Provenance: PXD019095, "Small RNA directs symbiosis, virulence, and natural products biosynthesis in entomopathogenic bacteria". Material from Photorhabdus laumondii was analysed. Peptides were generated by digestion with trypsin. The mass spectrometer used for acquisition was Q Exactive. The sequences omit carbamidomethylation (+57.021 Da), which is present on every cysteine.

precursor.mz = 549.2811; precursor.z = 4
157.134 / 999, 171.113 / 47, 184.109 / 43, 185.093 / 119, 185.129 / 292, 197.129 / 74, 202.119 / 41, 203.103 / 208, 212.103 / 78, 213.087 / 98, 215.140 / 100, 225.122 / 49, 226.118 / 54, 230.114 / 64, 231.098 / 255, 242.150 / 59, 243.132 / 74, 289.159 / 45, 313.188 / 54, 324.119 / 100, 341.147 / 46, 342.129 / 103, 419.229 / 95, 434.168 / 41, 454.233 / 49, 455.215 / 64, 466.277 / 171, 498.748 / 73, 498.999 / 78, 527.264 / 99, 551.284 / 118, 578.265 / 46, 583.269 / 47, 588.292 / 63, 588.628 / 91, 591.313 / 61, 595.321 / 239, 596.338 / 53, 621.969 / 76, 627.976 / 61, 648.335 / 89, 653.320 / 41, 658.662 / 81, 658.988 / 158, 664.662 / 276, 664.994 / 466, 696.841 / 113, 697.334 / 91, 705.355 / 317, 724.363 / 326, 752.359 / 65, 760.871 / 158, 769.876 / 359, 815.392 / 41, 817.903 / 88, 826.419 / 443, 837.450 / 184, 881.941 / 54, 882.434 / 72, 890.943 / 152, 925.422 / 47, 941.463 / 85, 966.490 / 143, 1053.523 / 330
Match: ALQTELENNKSELEEYRK
Confidence in the match: almost certain
PTMs: none; Elemental formula: C93H152N26O35; Calculated monoisotopic mass: 2193.0913 Da; Precursor error: +1.8 ppm; Explained intensity: 72%; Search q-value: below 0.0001; Measured neutral mass: 2193.095 Da
Explained peaks:
157.134 / 999 a2, 171.113 / 47 unknown, 184.109 / 43 unknown, 185.093 / 119 unknown, 185.129 / 292 b2, 197.129 / 74 unknown, 202.119 / 41 internal-QT-CO, 203.103 / 208 internal-TE-CO, 212.103 / 78 internal-QT-H2O, 213.087 / 98 internal-TE-H2O, 215.140 / 100 internal-EL-CO, 225.122 / 49 internal-EL-H2O, 226.118 / 54 unknown, 230.114 / 64 internal-QT, 231.098 / 255 internal-TE, 242.150 / 59 internal-LQ, 243.132 / 74 internal-EL, 289.159 / 45 y4-H2O++, 313.188 / 54 b3, 324.119 / 100 unknown, 341.147 / 46 unknown, 342.129 / 103 unknown, 419.229 / 95 y6++, 434.168 / 41 unknown, 454.233 / 49 unknown, 455.215 / 64 unknown, 466.277 / 171 y3, 498.748 / 73 unknown, 498.999 / 78 unknown, 527.264 / 99 y8++, 551.284 / 118 y13+++, 578.265 / 46 internal-EEYR, 583.269 / 47 unknown, 588.292 / 63 unknown, 588.628 / 91 unknown, 591.313 / 61 y9++, 595.321 / 239 y4, 596.338 / 53 unknown, 621.969 / 76 unknown, 627.976 / 61 y15+++, 648.335 / 89 y10++, 653.320 / 41 unknown, 658.662 / 81 unknown, 658.988 / 158 unknown, 664.662 / 276 unknown, 664.994 / 466 unknown, 696.841 / 113 y11-NH3++, 697.334 / 91 y11-NH3++ isotope, 705.355 / 317 y11++, 724.363 / 326 y5, 752.359 / 65 unknown, 760.871 / 158 y12-H2O++, 769.876 / 359 y12++, 815.392 / 41 unknown, 817.903 / 88 y13-NH3++, 826.419 / 443 y13++, 837.450 / 184 y6, 881.941 / 54 y14-H2O++, 882.434 / 72 y14-H2O++ isotope, 890.943 / 152 y14++, 925.422 / 47 unknown, 941.463 / 85 y15++, 966.490 / 143 y7, 1053.523 / 330 y8